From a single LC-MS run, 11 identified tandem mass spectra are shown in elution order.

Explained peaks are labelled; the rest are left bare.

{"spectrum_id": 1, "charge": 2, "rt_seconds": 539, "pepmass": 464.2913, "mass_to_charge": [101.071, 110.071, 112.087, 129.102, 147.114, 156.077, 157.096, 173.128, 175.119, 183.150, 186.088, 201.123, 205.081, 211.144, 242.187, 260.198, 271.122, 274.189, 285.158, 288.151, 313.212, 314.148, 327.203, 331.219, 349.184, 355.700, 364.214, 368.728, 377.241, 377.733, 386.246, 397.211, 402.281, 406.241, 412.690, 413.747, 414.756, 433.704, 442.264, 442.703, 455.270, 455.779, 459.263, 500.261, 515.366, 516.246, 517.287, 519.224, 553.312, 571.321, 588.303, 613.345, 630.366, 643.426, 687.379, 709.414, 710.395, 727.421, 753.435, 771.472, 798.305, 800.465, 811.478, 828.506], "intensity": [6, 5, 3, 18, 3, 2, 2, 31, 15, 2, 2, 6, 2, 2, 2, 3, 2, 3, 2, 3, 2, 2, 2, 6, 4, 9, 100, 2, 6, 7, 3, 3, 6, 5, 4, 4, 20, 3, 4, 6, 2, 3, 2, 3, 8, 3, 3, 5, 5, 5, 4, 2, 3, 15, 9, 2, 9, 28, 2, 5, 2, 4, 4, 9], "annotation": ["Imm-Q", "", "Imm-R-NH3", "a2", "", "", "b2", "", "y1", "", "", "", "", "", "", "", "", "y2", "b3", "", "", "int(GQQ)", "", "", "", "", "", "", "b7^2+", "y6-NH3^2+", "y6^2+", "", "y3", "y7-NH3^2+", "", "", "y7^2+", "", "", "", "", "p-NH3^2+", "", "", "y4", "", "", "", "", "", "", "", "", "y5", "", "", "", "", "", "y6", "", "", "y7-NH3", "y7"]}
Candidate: VGQQIKVR
P(correct): 0.99
Competing matches: none
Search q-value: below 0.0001
Stretches of unproven order: none

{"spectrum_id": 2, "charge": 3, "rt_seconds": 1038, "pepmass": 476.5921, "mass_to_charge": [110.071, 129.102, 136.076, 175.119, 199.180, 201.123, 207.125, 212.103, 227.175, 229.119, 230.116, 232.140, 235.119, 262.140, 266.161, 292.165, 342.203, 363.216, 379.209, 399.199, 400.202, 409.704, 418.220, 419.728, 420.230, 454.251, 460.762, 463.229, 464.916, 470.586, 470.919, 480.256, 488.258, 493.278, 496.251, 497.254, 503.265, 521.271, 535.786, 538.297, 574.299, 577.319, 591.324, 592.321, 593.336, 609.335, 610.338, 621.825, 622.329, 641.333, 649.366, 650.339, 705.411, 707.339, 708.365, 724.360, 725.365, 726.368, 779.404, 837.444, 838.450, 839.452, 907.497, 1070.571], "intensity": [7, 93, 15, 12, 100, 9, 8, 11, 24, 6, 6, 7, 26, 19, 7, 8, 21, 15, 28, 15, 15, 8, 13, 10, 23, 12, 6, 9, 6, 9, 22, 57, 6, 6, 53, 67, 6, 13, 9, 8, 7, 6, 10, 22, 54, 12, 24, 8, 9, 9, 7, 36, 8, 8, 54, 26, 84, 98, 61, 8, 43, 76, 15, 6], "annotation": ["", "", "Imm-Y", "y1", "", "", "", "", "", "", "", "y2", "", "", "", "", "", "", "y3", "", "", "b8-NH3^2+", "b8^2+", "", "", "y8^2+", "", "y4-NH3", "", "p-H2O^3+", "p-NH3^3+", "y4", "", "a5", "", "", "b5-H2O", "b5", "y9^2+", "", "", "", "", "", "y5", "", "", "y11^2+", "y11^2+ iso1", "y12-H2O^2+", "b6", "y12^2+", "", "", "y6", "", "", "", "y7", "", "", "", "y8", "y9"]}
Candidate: KGTAYKADLTFGR
P(correct): 0.99
Competing matches: none
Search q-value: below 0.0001
Stretches of unproven order: T3-A4

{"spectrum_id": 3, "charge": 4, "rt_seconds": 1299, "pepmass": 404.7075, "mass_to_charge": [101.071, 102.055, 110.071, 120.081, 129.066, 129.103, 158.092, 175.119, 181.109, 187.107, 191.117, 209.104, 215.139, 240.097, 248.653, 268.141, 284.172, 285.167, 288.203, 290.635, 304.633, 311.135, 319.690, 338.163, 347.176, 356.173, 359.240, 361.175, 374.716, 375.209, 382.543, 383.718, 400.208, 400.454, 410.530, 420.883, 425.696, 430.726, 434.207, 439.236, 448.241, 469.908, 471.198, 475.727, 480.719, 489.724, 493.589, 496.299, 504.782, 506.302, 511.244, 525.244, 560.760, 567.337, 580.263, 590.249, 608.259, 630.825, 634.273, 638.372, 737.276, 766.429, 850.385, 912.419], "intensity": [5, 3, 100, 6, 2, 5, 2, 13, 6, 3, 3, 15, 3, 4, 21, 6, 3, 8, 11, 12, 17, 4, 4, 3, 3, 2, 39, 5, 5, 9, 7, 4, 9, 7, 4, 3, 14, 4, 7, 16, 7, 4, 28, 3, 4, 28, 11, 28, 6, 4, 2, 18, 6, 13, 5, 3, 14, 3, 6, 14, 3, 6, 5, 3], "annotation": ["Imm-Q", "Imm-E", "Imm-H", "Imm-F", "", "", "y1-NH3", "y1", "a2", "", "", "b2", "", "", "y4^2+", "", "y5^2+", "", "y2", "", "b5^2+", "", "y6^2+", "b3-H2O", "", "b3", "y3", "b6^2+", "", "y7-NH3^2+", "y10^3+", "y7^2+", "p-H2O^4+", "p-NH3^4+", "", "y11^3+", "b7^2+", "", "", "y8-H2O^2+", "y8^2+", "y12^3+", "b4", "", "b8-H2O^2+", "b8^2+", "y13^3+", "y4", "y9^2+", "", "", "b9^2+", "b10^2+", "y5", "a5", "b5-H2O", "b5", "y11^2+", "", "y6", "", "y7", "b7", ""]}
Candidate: HAFDHLEQAAHALR
P(correct): 0.99
Competing matches: none
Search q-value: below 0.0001
Stretches of unproven order: none

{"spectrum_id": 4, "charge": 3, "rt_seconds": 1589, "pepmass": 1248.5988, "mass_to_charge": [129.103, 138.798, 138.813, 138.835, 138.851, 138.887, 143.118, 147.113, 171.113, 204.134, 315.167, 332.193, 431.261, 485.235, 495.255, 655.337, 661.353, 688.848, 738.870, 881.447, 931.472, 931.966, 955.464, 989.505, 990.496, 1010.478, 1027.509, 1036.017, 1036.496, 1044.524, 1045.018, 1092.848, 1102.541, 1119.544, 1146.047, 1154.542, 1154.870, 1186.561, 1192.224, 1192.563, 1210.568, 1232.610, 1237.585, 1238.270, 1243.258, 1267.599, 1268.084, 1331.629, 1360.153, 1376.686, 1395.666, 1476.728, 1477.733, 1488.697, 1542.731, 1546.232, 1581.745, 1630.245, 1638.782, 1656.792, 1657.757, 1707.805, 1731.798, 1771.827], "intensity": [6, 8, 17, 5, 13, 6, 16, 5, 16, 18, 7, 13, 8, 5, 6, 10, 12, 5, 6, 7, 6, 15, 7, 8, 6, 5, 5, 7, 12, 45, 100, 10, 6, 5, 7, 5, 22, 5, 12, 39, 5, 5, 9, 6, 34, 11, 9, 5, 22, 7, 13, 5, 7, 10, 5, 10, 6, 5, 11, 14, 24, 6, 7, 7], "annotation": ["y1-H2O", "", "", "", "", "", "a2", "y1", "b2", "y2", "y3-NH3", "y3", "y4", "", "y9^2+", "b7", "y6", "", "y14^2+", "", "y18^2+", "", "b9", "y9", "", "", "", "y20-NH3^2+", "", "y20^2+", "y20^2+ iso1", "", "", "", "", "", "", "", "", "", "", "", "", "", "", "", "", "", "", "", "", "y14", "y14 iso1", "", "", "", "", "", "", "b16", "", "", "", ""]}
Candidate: AVLGENANWAGKNESDPETGNLTGSLEGRDTEVQGK
P(correct): 0.90
Competing matches: none
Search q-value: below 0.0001
Stretches of unproven order: A1-V2, L3-A7, N8-W9, A10-D16, P17-E18, T19-L22, T23-E27, G28-D30, T31-E32

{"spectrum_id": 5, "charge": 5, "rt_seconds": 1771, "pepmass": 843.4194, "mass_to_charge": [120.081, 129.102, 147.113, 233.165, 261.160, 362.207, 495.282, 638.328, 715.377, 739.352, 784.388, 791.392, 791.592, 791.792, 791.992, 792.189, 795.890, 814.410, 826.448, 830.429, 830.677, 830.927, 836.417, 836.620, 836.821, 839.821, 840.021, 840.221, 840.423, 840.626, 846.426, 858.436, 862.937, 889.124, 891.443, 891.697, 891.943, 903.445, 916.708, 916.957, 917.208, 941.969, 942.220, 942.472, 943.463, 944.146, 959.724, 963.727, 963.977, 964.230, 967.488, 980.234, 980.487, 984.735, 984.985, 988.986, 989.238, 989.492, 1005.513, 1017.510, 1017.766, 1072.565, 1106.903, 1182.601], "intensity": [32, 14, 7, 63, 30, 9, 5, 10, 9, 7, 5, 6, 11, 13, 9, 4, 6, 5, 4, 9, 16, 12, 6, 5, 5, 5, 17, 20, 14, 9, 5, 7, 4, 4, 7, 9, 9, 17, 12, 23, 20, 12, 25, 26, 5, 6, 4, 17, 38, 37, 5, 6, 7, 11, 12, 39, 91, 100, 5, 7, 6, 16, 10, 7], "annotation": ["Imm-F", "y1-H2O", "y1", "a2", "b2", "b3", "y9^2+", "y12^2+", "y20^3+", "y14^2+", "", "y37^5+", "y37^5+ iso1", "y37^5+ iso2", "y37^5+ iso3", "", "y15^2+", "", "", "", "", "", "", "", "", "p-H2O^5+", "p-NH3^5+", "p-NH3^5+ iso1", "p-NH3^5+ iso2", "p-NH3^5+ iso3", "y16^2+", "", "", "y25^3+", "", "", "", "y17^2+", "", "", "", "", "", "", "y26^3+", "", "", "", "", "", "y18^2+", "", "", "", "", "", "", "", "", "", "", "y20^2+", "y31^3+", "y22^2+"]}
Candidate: FLTSTTDEPGKAHYGMIGYPLKNTLSDNGDVNRGICSIK
P(correct): 0.90
Competing matches: none
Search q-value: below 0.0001
Stretches of unproven order: F1-L2, S4-E8, P9-H13, G15-I17, G18-Y19, P20-L21, S26-D27, N28-D30, V31-I38

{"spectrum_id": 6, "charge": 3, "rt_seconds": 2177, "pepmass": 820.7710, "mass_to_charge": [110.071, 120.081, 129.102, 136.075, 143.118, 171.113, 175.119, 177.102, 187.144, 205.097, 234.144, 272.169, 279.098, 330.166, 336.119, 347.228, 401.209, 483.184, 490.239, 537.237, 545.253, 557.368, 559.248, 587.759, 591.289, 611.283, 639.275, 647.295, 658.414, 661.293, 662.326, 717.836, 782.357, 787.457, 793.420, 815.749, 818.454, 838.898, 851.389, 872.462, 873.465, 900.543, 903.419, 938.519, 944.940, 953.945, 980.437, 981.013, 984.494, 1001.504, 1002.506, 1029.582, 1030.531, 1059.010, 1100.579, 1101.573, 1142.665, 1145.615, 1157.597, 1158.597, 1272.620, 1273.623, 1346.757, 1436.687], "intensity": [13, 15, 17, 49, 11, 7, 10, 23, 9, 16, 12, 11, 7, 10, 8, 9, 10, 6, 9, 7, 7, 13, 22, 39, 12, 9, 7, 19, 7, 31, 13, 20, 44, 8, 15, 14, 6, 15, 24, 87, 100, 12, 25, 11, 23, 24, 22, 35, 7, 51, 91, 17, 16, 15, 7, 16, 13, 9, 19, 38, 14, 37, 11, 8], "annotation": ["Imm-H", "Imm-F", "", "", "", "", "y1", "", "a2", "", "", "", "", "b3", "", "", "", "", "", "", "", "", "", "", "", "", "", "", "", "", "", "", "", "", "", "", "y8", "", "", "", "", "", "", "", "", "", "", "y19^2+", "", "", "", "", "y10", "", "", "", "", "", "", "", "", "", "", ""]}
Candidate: TLDAVPQVIAVDAHPDGPTFALGR
P(correct): 0.90
Competing matches: none
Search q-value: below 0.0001
Stretches of unproven order: T1-D3, A4-V5, P6-H14, P15-D16, G17-G23
Probable co-eluting peptide: GFYDGVEPIATWER (2+), giving 205.097 = b2; 483.184 = b4; 490.239 = y3; 591.289 = y4; 639.275 = b6; 662.326 = y5; 872.462 = y7; 1001.504 = y8; 1100.579 = y9; 1157.597 = y10; 1272.620 = y11

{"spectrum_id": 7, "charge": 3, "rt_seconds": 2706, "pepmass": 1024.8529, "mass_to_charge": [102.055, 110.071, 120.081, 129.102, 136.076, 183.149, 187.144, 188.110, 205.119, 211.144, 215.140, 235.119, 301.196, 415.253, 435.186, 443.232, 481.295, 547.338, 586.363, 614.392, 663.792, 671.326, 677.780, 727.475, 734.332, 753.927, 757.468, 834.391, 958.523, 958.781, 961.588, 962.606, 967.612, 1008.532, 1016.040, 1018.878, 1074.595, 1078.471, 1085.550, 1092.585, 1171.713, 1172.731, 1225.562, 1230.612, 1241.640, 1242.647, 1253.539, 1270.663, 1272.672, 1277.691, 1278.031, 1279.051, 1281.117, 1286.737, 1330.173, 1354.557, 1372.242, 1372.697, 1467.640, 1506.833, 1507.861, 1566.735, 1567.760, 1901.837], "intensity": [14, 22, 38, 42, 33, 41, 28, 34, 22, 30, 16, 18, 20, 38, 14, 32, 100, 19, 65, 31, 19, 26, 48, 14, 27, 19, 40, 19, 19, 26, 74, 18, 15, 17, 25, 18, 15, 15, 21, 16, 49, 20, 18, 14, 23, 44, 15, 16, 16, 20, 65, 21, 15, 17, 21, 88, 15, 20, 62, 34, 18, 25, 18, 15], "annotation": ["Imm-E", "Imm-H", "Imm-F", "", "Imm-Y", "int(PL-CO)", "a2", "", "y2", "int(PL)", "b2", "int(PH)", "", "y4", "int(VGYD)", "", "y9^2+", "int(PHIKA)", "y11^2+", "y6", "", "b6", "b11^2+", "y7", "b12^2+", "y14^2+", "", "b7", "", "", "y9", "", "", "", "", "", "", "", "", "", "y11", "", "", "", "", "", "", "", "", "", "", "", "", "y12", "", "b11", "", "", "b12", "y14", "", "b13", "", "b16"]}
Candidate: TIDGFHYEDFELVGYDPLPHIKAPISV
P(correct): 0.99
Competing matches: none
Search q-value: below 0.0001
Stretches of unproven order: T1-I2, D3-H6, E8-E11, G14-Y15, P17-L18, P19-H20, K22-A23, P24-I25, S26-V27

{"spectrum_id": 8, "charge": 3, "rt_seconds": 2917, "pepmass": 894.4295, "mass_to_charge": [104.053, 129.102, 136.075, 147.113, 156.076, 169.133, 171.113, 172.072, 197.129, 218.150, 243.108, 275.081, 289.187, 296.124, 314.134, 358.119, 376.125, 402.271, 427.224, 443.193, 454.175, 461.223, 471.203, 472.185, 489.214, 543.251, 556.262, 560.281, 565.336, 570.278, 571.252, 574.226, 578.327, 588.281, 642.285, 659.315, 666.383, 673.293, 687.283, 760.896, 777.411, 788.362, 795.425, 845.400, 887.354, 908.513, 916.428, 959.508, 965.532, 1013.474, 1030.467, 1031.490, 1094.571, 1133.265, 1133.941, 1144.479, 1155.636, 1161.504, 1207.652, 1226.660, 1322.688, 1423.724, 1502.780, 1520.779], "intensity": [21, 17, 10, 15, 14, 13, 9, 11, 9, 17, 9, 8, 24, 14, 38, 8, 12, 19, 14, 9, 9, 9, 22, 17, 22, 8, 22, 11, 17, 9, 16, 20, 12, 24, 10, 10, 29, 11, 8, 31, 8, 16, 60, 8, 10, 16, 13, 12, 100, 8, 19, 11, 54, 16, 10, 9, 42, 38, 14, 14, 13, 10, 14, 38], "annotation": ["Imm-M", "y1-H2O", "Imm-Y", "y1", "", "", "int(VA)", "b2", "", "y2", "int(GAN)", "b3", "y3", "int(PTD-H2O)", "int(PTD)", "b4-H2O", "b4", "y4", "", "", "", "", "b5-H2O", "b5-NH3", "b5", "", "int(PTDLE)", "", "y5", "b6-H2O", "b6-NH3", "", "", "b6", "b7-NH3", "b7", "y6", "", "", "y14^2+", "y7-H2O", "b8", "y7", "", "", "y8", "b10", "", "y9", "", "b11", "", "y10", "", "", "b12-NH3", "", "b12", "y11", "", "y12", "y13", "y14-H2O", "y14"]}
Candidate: NGCTLVAEGANMPTDLEGIETYLAAK
P(correct): 0.99
Competing matches: none
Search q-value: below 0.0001
Stretches of unproven order: N1-G2, G9-A10

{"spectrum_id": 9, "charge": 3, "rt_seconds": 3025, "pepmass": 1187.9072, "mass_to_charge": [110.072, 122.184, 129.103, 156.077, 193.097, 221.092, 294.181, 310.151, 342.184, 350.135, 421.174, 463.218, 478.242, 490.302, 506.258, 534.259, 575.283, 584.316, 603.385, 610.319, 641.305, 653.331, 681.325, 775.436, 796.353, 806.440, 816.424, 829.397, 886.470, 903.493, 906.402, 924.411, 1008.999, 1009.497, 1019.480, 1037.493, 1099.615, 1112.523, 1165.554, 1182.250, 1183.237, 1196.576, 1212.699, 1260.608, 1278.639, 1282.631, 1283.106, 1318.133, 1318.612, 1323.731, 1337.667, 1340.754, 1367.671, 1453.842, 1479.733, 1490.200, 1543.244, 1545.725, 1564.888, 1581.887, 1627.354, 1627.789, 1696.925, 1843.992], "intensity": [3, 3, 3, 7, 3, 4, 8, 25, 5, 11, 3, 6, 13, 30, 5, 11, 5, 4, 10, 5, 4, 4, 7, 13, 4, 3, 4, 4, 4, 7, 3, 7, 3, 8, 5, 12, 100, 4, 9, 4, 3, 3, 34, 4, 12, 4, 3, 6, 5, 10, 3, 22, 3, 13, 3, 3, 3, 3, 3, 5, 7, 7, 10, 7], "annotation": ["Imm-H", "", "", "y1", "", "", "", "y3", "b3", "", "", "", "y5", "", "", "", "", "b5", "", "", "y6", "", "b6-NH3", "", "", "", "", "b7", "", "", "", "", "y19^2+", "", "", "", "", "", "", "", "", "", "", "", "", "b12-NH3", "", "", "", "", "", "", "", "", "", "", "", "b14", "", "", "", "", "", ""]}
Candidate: MPILENMVAGDKMDPVSAAHDLLSHFTYPAPGH
P(correct): 0.90
Competing matches: none
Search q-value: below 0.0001
Stretches of unproven order: M1-I3, L4-E5, N6-M7, V8-D14, P15-T27, P29-A30, P31-G32

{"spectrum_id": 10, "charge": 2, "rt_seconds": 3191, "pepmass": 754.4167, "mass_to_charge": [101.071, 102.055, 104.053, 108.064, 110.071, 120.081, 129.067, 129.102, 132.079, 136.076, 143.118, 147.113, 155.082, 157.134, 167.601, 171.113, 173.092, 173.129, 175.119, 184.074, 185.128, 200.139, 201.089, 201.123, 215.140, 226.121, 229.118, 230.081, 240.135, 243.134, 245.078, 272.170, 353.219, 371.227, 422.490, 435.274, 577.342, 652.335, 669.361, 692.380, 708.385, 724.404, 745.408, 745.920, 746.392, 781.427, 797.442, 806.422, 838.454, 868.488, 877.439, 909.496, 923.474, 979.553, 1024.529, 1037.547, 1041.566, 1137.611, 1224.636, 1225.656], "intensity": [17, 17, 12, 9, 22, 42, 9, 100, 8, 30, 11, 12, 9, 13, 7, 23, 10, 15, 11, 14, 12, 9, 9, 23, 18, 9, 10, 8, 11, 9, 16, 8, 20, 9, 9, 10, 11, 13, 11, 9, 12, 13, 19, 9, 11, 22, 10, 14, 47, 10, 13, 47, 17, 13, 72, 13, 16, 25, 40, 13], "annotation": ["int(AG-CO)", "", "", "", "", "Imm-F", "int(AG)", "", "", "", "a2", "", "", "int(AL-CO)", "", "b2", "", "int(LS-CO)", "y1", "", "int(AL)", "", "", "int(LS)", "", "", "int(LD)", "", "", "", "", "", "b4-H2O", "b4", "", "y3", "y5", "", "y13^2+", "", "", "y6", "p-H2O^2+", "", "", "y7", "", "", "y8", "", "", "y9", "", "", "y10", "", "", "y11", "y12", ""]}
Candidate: GLLSLDAGGFAALFR
P(correct): 0.99
Competing matches: none
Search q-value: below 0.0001
Stretches of unproven order: G1-L2, L13-F14

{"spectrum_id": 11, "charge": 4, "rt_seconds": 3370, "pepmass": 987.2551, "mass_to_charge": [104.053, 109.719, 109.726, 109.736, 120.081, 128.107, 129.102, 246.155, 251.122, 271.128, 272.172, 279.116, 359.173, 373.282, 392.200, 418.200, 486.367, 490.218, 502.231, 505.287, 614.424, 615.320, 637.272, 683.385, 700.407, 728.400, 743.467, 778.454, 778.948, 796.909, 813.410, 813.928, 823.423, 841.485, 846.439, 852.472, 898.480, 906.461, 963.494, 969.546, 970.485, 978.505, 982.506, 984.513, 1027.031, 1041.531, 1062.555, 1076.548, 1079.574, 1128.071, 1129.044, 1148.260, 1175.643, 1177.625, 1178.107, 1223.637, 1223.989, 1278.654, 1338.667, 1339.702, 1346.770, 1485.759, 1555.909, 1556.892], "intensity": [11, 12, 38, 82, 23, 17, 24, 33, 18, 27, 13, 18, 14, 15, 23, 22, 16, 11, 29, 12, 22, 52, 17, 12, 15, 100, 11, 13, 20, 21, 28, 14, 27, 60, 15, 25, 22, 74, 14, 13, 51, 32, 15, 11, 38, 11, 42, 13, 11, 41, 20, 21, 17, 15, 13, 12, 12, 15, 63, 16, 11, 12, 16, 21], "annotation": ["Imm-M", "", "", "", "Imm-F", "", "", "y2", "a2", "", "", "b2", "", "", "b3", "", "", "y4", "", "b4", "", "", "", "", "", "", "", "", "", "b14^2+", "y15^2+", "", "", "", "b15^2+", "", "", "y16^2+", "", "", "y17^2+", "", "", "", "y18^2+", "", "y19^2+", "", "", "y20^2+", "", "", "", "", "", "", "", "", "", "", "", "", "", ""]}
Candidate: MFLLMGELTKVEAEVMALQWNALEADRVGLPEDAR
P(correct): 0.90
Competing matches: none
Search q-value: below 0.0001
Stretches of unproven order: M1-F2, M5-E14, N21-P31, E32-D33, A34-R35

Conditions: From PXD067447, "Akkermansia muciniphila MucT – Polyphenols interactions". The sample was prepared from Akkermansia muciniphila ATCC BAA-835. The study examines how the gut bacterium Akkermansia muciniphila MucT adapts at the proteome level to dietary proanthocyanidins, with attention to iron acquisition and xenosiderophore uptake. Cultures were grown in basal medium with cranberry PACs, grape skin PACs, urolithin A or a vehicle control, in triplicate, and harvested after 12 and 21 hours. Recorded for this sample: strain: MucT (ATCC BAA-835); material: cells; medium: basal medium; treatment: vehicle control; time: 12 h. Proteolysis: trypsin. The mass spectrometer used was Orbitrap Exploris 480, with HCD as the fragmentation method.